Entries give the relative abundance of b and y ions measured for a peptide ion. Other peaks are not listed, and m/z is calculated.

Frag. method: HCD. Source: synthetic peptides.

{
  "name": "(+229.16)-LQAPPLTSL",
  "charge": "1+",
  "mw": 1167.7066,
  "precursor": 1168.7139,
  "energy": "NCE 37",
  "peaks": [[219.134,2,"y2"],[320.182,3,"y3"],[343.254,39,"b1"],[471.313,100,"b2"],[530.318,9,"y5"],[542.350,43,"b3"],[627.371,40,"y6"],[639.403,7,"b4"],[849.540,2,"b6"],[950.587,1,"b7"]]
}

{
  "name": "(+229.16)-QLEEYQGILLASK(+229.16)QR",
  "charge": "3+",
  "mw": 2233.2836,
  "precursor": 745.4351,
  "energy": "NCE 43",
  "peaks": [[175.119,38,"y1"],[303.178,9,"y2"],[330.721,1,"y3++"],[358.229,100,"b1"],[374.237,4,"y4++"],[409.756,4,"y5++"],[466.298,6,"y6++"],[471.313,44,"b2"],[522.840,7,"y7++"],[579.382,2,"y8++"],[600.355,52,"b3"],[607.893,3,"y9++"],[660.435,3,"y3"],[671.922,2,"y10++"],[729.398,79,"b4"],[747.467,10,"y4"],[753.454,3,"y11++"],[817.975,1,"y12++"],[818.505,21,"y5"],[892.461,21,"b5"],[931.589,18,"y6"],[939.038,1,"y14++"],[1020.520,11,"b6"],[1030.593,2,"b14++"],[1044.673,17,"y7"],[1077.541,24,"b7"],[1157.757,3,"y8"],[1190.625,4,"b8"],[1214.778,10,"y9"],[1303.710,1,"b9"],[1342.837,3,"y10"],[1505.900,1,"y11"]]
}

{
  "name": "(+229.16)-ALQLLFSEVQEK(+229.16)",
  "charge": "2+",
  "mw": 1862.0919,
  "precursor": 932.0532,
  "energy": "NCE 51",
  "peaks": [[301.207,100,"b1"],[376.276,12,"y1"],[414.291,62,"b2"],[505.318,6,"y2"],[542.350,81,"b3"],[633.377,3,"y3"],[655.434,24,"b4"],[732.445,2,"y4"],[768.518,8,"b5"],[915.586,2,"b6"]]
}

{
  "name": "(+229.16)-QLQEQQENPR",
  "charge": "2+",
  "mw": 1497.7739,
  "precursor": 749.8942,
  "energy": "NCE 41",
  "peaks": [[175.119,32,"y1"],[272.172,64,"y2"],[358.229,100,"b1"],[386.215,42,"y3"],[471.313,52,"b2"],[515.257,8,"y4"],[599.371,64,"b3"],[643.316,11,"y5"],[728.414,54,"b4"],[771.374,40,"y6"],[856.473,32,"b5"],[900.417,17,"y7"],[984.531,22,"b6"],[1028.476,19,"y8"],[1113.574,19,"b7"],[1141.560,53,"y9"],[1227.617,10,"b8"]]
}

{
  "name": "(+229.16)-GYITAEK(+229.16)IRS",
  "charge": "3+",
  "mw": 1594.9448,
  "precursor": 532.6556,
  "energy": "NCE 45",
  "peaks": [[106.050,4,"y1"],[262.151,7,"y2"],[287.192,36,"b1"],[366.750,8,"y4++"],[375.235,8,"y3"],[450.255,100,"b2"],[517.314,5,"y7++"],[563.339,44,"b3"],[573.856,4,"y8++"],[611.366,15,"b7++"],[655.388,5,"y9++"],[664.387,27,"b4"],[732.493,5,"y4"],[735.424,17,"b5"],[864.466,15,"b6"],[932.573,8,"y6"],[1033.620,11,"y7"]]
}